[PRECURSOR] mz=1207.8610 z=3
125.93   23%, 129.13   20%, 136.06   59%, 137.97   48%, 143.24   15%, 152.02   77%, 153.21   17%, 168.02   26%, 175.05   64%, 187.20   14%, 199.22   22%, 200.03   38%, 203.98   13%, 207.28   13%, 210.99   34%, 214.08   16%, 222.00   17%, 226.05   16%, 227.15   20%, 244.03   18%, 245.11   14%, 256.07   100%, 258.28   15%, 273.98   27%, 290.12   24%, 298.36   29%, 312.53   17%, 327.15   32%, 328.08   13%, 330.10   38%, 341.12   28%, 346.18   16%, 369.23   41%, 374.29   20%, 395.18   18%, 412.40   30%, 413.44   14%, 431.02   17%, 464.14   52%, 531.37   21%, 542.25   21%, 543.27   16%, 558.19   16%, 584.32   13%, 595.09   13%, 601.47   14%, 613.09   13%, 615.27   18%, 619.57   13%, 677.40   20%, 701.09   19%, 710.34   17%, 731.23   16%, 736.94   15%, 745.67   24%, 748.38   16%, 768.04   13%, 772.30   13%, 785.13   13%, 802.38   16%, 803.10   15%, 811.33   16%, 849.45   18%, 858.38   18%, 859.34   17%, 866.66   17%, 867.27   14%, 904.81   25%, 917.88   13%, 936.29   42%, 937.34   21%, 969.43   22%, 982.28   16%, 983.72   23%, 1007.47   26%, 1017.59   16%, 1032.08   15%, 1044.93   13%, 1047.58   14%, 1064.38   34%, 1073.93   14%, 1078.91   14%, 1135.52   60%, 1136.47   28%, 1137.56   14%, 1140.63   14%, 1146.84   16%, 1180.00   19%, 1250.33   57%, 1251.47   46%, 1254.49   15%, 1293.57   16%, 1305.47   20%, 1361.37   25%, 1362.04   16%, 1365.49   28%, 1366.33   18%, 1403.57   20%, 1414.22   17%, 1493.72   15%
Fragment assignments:
Imm-Y	136.06
y1	175.05
b3	256.07
y2	290.12
b4	369.23
y4	464.14
y6	677.40
b7 or y7-NH3	731.23
y7	748.38
b8	802.38
y16++	811.33
y8	849.45
y18++	904.81
y9	936.29
y9 M+1	937.34
y10	1007.47
y11	1064.38
y12	1135.52
y12 M+1	1136.47
y13	1250.33
y13 M+1	1251.47
y24-H3PO4++	1254.49
y14	1365.49
y14 M+1	1366.33
y15	1493.72
Peptide: AALLAQYADVT[Phospho]DEEDEADKKDDAGASTANVSSDR [near certain]
Theoretical neutral mass: 3620.5639 Da; Precursor mass error: -0.8 ppm; Bonds covered: 18 of 33; Protein: Coiled-coil domain-containing protein 43 (Ccdc43, Q9CR29); Location: 127-160; Species: Mus musculus; Residues whose order the peaks leave open: A1-L3, A5-A8, D9-E16, A17-D18, N29-V30

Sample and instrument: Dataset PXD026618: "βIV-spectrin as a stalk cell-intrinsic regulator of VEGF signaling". Species: Mus musculus. Sample details: material: endothelial cells; extract: phosphopeptide enrichment, Fe-NTA. The instrument used was Orbitrap Fusion Lumos. The fragment scans are low resolution (about ±0.5 m/z).